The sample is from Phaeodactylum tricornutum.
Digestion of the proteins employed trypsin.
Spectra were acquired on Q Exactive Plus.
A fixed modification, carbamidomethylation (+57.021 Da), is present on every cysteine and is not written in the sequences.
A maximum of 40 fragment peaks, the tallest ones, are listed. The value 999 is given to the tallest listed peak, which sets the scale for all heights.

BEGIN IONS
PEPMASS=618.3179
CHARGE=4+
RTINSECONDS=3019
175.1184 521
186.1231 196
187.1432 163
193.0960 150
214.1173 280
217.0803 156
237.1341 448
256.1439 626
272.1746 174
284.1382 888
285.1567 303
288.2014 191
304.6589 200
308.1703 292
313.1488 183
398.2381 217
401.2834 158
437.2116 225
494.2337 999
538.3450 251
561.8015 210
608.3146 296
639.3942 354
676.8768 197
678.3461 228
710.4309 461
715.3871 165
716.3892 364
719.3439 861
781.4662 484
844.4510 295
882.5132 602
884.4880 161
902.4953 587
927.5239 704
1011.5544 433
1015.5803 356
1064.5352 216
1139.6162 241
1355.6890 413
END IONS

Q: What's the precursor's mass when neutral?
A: 2469.242 Da; that is (m/z − 1.00728) times 4.

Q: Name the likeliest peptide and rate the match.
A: VHAEGPQPWISEQETAATHLLR [99%]

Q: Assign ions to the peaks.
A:
mz,ion
175.12,y1
217.08,SE internal
237.13,b2
256.14,PW-CO internal
284.14,PW internal
288.20,y2
308.17,b3
401.28,y3
437.21,b4
494.23,b5
538.35,y4
561.80,y10-NH3++
639.39,y5
678.35,y12++
710.43,y6
719.34,b7
781.47,y7
882.51,y8
1011.55,y9
1139.62,y10
1355.69,y12

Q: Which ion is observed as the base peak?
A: m/z 494.2337 represents b5, namely the first 5 residues (VHAEG), charge 1+.